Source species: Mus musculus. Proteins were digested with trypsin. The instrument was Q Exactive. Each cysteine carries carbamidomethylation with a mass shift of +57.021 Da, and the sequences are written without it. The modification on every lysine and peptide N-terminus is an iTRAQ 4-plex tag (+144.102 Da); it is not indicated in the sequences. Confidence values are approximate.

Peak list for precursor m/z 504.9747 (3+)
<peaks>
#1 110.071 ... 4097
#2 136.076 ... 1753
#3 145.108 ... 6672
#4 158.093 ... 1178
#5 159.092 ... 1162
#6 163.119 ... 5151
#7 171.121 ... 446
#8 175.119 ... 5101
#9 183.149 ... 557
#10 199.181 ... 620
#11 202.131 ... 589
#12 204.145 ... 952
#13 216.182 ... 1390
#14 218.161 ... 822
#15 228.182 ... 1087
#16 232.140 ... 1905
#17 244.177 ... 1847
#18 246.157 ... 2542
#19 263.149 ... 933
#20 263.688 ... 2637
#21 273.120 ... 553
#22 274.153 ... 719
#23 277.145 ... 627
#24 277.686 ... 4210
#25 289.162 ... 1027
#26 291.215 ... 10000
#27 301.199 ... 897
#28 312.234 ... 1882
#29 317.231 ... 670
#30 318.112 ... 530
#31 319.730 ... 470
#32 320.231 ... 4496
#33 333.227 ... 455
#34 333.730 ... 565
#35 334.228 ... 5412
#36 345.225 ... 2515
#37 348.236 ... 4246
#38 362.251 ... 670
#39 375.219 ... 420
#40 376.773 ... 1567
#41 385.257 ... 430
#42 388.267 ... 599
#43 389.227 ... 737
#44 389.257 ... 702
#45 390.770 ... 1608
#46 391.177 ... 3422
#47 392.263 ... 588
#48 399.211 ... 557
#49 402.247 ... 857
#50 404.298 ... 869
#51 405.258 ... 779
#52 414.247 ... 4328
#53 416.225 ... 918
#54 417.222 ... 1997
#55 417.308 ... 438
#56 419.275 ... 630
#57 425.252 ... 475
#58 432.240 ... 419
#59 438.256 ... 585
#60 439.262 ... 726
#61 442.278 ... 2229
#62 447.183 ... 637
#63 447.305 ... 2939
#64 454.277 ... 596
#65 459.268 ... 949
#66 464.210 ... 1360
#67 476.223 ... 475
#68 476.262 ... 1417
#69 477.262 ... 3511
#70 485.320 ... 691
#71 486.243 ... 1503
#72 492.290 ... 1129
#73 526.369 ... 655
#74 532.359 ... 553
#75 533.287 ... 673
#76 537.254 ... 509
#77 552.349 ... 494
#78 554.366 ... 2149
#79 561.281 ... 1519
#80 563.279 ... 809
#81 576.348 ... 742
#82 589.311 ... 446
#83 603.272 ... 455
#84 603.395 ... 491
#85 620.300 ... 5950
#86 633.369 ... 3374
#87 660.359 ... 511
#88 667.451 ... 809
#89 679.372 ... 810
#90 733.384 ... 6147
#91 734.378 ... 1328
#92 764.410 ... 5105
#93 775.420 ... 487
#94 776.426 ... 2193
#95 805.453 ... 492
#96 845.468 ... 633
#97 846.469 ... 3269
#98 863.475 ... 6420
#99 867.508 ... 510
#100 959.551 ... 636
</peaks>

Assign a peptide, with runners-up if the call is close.
1) KHLIIGVSSDR	0.99

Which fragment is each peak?
- 110.071: Imm-H
- 145.108: cleaved tag
- 158.093: y1-NH3
- 175.119: y1
- 273.120: y2-NH3
- 277.686: b2(2+)
- 334.228: b3(2+)
- 390.770: b4(2+)
- 417.308: b1
- 447.183: y4-NH3
- 464.210: y4
- 526.369: a2
- 554.366: b2
- 563.279: y5
- 603.272: y6-NH3
- 620.300: y6
- 667.451: b3
- 733.384: y7
- 846.469: y8
- 959.551: y9